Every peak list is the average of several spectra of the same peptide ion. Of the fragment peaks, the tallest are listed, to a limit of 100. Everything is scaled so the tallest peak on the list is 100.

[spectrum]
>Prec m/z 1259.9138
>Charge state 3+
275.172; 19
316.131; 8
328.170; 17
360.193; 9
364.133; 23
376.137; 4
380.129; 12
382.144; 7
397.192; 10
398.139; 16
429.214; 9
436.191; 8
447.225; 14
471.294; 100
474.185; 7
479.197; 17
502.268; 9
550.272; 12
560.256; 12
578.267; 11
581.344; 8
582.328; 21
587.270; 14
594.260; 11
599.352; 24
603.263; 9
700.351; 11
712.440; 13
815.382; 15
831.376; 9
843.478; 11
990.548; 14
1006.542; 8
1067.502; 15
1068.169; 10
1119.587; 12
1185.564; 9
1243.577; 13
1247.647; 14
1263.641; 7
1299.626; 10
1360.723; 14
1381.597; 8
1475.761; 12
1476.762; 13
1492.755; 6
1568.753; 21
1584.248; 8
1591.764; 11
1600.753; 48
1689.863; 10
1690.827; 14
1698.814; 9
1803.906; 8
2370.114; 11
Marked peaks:
y3 +GAK: 275.172
y5 +PV: 471.294
y6 +Q: 599.352
y7 +I: 712.440
y8 +M: 843.478
y9 +F: 990.548
y10 +E: 1119.587
y11 +Q: 1247.647
y12 +I: 1360.723
y13 +D: 1475.761
y15 +N[+0.9840]V: 1689.863
y16 +N: 1803.906
y22: 2370.114
y22^2+: 1185.564
y24^2+ +IN[+0.9840]: 1299.626
y29^2+: 1600.753
y31^2+ +PV: 1698.814
b3 +YSM: 382.144
b4 +P: 479.197
b5 +V: 578.267
y6-NH3: 582.328
y29-CH4SO^2+: 1568.753
b3-H2O: 364.133
b5-H2O: 560.256
a5: 550.272
SMP internal: 316.131
MPV internal: 328.170
PM[+15.9949]M internal: 376.137
PM[+15.9949]MNI internal: 603.263
y13 M+1: 1476.762
Interpretation: YSMPVPM[+15.9949]MNIIN[+0.9840]GGEHADNN[+0.9840]VDIQEFMIQPVGAK (moderate) or YSMPVPM[+15.9949]MNIIN[+0.9840]GGEHADN[+0.9840]NVDIQEFMIQPVGAK (very weak)

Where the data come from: The specimen is from Escherichia coli. Tandem mass spectra were obtained by HCD.